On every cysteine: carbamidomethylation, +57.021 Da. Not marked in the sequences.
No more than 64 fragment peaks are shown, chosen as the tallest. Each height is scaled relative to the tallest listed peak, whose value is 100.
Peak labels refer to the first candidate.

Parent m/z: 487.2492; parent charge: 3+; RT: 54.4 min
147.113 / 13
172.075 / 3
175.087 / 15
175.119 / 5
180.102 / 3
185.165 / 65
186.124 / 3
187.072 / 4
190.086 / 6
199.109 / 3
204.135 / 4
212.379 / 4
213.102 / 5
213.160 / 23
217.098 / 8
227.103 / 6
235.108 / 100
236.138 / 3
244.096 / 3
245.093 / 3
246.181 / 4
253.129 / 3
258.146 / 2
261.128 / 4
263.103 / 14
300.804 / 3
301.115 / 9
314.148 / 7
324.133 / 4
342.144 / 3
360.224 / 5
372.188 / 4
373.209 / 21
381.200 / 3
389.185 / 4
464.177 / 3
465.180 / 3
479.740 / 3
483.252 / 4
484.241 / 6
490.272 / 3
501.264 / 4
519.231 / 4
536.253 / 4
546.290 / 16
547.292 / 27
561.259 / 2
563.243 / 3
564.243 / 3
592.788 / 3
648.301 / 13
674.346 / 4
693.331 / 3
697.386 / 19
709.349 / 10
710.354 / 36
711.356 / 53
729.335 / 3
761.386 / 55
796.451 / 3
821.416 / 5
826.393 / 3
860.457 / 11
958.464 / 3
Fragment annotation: {"y1 +K": 147.113, "y2 +G": 204.135, "y5 +NEN": 561.259, "y6 +L": 674.346, "y7 +F": 821.416, "y8 +H": 958.464, "y8²⁺": 479.740, "y10²⁺ +PE": 592.788, "y2-H2O": 186.124}
Best candidate: FKPEHFLNENGK - probable
Modifications: none; Elemental formula: C67H98N18O19; Calculated monoisotopic mass: 1458.7256 Da; Share of listed intensity explained: 6%; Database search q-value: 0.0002; Protein: Cytochrome P450 2E1 (Cyp2e1, P05182); Position in protein: 409-420; Observed mass: 1458.726 Da
Probable co-eluting peptide: LVLM[+15.9949]QPEK (2+, m/z 487.27): b2 213.160, y3 373.209, y4 501.264, y5 648.301, y6 761.386, y7 860.457

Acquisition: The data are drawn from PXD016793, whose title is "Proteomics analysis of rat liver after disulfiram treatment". Species of origin: Rattus norvegicus. Liver homogenized in sodium deoxycholate buffer, reduced/alkylated (TCEP, chloroacetamide), trypsin digested, SDB-RPS StageTip cleanup; nanoLC C18 120 min gradient, Q Exactive HF-X DDA top20 HCD positive mode; MaxQuant LFQ. Sample conditions: strain: Sprague-Dawley; material: liver; treatment: disulfiram; dose: 100 mg/kg body weight; medium: standard diet; time: 12 weeks. Enzyme: trypsin. The fragmentation method was HCD.